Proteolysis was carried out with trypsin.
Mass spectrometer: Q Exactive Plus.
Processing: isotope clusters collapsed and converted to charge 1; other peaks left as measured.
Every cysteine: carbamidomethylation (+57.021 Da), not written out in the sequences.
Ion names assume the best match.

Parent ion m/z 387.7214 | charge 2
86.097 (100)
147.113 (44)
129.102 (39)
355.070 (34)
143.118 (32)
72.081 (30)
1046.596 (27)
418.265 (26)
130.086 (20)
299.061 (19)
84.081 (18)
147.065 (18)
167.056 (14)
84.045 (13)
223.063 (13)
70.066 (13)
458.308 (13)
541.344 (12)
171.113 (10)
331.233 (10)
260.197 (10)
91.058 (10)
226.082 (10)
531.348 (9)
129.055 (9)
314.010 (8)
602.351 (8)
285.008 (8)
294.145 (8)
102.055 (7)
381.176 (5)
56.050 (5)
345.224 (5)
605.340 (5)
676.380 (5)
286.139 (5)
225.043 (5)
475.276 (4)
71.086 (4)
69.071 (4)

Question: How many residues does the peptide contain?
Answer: 7 residues in total.

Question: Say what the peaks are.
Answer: 147.11 = y1; 260.20 = y2; 331.23 = y3; 418.27 = y4; 531.35 = y5; 129.10 = y1-H2O; 130.09 = y1-NH3; 226.08 = b2-H2O; 102.06 = a1; 84.05 = Imm-E-H2O; 84.08 = Imm-K-NH3; 86.10 = Imm-L/I

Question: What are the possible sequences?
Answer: {"ENLSALK": 0.99}

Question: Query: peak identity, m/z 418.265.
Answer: Identity of m/z 418.265: y4 - the last 4 residues (SALK), charge 1+.

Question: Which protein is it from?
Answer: RND transporter (BKM63_15975, A0A1J7BNW5), residues 165 to 171 (other genes whose proteins hold it: 1).